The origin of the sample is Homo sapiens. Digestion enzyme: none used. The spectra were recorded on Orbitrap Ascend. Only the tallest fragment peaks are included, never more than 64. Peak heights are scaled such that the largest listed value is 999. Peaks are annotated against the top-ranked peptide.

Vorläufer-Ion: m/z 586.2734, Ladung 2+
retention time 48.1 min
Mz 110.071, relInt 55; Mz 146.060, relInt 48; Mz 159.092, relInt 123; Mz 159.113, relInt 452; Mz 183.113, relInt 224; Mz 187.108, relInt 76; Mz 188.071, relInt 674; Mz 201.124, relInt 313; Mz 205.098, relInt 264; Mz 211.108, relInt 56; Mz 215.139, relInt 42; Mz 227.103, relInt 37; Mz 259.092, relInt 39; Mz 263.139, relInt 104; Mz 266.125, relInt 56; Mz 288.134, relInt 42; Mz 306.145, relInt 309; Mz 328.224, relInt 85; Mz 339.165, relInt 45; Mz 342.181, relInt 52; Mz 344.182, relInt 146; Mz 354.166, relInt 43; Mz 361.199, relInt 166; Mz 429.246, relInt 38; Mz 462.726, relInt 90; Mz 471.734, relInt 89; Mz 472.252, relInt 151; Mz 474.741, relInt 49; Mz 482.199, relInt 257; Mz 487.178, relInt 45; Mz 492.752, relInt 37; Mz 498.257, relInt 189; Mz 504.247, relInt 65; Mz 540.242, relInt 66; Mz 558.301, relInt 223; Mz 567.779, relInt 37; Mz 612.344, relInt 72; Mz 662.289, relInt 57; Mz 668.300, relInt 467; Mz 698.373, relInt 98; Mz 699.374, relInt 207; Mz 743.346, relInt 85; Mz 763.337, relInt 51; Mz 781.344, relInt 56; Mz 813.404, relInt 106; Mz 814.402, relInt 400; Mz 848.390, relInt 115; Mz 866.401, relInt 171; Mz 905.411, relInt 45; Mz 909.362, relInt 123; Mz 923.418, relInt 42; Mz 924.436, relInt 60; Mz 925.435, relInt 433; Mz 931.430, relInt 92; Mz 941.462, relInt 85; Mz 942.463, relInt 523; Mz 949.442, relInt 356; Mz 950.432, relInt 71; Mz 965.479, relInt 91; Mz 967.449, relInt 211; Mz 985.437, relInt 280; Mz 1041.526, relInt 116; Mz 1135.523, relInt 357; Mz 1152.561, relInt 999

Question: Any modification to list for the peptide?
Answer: Nope.

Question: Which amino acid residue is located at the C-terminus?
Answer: The residue is tryptophan (W).

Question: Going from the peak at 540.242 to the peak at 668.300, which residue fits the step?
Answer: That is a gap of 128.058, so it matches glutamine (Q) (residue mass 128.059).

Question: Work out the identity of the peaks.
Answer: 110.071 -> Imm-H, 159.092 -> Imm-W, 159.113 -> a2, 187.108 -> b2, 205.098 -> y1, 288.134 -> y2-H2O, 306.145 -> y2, 482.199 -> int(SEHQ), 504.247 -> y4, 540.242 -> b5, 668.300 -> b6, 848.390 -> b8-H2O, 866.401 -> b8, 949.442 -> b9-H2O, 967.449 -> b9, 985.437 -> y8

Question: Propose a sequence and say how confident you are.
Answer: SVSEHQPTTW, probability 0.99
Another precursor seems to contribute: EVQDSIHRW [z=2] - 361.199 -> y2, 498.257 -> y3, 698.373 -> y5, 813.404 -> y6, 941.462 -> y7, 965.479 -> b8